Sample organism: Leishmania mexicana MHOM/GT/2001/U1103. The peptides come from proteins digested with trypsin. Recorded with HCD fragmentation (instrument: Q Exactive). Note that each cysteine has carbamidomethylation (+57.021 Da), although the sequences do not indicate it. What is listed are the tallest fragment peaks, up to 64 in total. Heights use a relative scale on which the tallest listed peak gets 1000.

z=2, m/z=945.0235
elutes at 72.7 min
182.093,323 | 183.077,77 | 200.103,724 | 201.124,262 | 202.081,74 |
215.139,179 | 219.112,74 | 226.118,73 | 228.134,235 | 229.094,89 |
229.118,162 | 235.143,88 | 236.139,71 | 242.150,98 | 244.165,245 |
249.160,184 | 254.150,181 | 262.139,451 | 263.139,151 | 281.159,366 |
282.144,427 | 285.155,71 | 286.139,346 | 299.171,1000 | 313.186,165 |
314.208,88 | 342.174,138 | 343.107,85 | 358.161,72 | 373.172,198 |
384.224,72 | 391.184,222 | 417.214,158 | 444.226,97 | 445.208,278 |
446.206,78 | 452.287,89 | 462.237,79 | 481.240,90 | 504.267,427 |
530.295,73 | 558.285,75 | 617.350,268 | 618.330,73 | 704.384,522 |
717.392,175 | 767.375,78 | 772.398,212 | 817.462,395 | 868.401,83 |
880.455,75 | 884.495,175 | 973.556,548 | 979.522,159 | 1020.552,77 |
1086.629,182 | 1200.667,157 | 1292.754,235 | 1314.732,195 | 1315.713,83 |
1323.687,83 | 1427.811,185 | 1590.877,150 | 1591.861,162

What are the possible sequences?
1. QAVYLNNLGVLSLLEDK	confident, 99%

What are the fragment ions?
262.139: y2, 391.184: y3, 504.267: y4, 617.350: y5, 704.384: y6, 817.462: y7, 973.556: y9, 1086.629: y10, 1200.667: y11, 1314.732: y12, 1427.811: y13, 1590.877: y14, 200.103: b2, 299.171: b3, 462.237: b4, 373.172: y3-H2O, 182.093: b2-H2O, 183.077: b2-NH3, 281.159: b3-H2O, 282.144: b3-NH3, 444.226: b4-H2O, 445.208: b4-NH3, 558.285: b5-NH3, 201.124: internal LS, 228.134: internal LN, 229.094: internal NN, 235.143: internal VY-CO, 263.139: internal VY, 285.155: internal NLG, 314.208: internal LSL, 342.174: internal LNN, 358.161: internal LED, 384.224: internal NLGV